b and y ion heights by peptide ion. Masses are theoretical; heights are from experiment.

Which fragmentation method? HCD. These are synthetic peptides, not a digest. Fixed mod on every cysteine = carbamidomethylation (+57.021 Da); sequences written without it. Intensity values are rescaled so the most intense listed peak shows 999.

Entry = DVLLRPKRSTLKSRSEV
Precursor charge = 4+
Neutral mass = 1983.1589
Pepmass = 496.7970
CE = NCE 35
Product m/z,rel_int,assignment
118.086,30,y1
215.103,50,b2
515.306,10,y13^3
553.000,180,y14^3
577.294,60,y5
590.695,999,y15^3
623.034,30,b16^3
623.718,70,y16^3
694.425,30,b6
705.389,20,y6

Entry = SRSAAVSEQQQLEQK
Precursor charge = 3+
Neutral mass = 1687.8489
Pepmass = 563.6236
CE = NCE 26
Product m/z,rel_int,assignment
147.113,190,y1
275.171,210,y2
286.661,50,b6^2
323.182,30,y5^2
330.177,70,b7^2
387.211,70,y6^2
394.698,90,b8^2
402.210,50,b4
404.214,260,y3
451.241,80,y7^2
458.728,110,b9^2
473.247,410,b5
515.762,30,y8^2
517.298,340,y4
522.757,130,b10^2
559.278,40,y9^2
572.315,999,b6
586.786,160,b11^2
643.328,120,b12^2
645.357,360,y5
659.347,410,b7
707.850,50,b13^2
771.879,30,b14^2
773.415,430,y6
788.390,440,b8
901.474,260,y7
916.448,170,b9
1030.516,60,y8
1044.507,70,b10
1117.548,80,y9
1172.565,20,b11

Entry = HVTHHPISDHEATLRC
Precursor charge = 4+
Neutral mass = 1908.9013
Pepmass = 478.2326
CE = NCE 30
Product m/z,rel_int,assignment
179.048,80,y1
237.135,110,b2
306.654,140,b5^2
335.150,80,y2
338.182,40,b3
387.856,90,b10^3
430.871,110,b11^3
433.543,130,y11^3
443.714,110,y7^2
448.234,110,y3
454.550,30,b12^3
475.241,240,b4
479.230,999,y12^3
512.752,170,b9^2
544.743,170,y9^2
549.281,260,y4
581.281,70,b10^2
591.621,50,y15^3
601.285,70,y10^2
612.300,90,b5
620.318,539,y5
649.812,460,y11^2
749.361,240,y6
886.420,40,y7
1024.496,20,b9
1088.479,90,y9

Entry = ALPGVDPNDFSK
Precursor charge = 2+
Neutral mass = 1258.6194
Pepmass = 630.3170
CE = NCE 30
Product m/z,rel_int,assignment
147.113,20,y1
185.128,30,b2
234.145,20,y2
381.213,40,y3
538.256,999,y10^2
707.336,330,y6
822.363,140,y7
921.431,60,y8
978.453,140,y9
1075.505,120,y10

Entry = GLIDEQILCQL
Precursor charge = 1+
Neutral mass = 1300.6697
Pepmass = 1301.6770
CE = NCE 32
Product m/z,rel_int,assignment
171.113,120,b2
260.160,210,y2
284.197,400,b3
399.224,310,b4
420.191,340,y3
528.266,390,b5
656.325,999,b6
769.409,779,b7
882.493,200,b8